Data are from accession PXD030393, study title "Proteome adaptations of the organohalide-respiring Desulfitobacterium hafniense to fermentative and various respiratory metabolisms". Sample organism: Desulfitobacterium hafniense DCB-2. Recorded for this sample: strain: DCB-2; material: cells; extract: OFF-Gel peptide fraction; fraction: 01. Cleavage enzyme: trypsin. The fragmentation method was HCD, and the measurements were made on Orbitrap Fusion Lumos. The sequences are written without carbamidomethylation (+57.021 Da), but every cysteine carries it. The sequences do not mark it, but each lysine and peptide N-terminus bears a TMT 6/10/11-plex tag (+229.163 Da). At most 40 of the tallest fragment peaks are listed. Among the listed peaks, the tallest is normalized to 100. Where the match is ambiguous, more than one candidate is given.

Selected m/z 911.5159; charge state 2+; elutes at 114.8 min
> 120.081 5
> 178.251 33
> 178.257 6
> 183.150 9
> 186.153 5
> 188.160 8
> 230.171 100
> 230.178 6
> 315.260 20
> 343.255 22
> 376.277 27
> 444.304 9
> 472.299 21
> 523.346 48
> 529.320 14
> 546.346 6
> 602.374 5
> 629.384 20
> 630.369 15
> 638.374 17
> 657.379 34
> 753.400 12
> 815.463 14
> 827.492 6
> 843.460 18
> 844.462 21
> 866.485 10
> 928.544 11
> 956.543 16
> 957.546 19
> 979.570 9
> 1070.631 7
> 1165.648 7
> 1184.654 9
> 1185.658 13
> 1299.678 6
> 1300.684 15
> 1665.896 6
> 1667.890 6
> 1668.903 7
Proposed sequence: IEGQWLIDDFK (confidence 99%)
Formula: C80[13C]8H134N16[15N]2O23
Calculated mass: 1821.0078 Da
Precursor mass error: +5.2 ppm
Intensity explained: 73%
Backbone bonds with an ion: 10 of 10
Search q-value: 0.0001
Protein: Prokaryotic membrane lipoprotein lipid attachment site profile (Dhaf_0293, B8G0U2)
Location: 138-148
Protein's organism: Desulfitobacterium hafniense
Peak labels:
> 120.081 5 "imm F"
> 178.251 33 "unassigned"
> 178.257 6 "unassigned"
> 183.150 9 "unassigned"
> 186.153 5 "unassigned"
> 188.160 8 "unassigned"
> 230.171 100 "tag ion"
> 230.178 6 "unassigned"
> 315.260 20 "a1"
> 343.255 22 "b1"
> 376.277 27 "y1"
> 444.304 9 "a2"
> 472.299 21 "b2"
> 523.346 48 "y2"
> 529.320 14 "b3"
> 546.346 6 "unassigned"
> 602.374 5 "unassigned"
> 629.384 20 "a4"
> 630.369 15 "unassigned"
> 638.374 17 "y3"
> 657.379 34 "b4"
> 753.400 12 "y4"
> 815.463 14 "a5"
> 827.492 6 "unassigned"
> 843.460 18 "b5"
> 844.462 21 "unassigned"
> 866.485 10 "y5"
> 928.544 11 "a6"
> 956.543 16 "b6"
> 957.546 19 "b6 iso1"
> 979.570 9 "y6"
> 1070.631 7 "unassigned"
> 1165.648 7 "y7"
> 1184.654 9 "b8"
> 1185.658 13 "unassigned"
> 1299.678 6 "b9"
> 1300.684 15 "unassigned"
> 1665.896 6 "unassigned"
> 1667.890 6 "unassigned"
> 1668.903 7 "unassigned"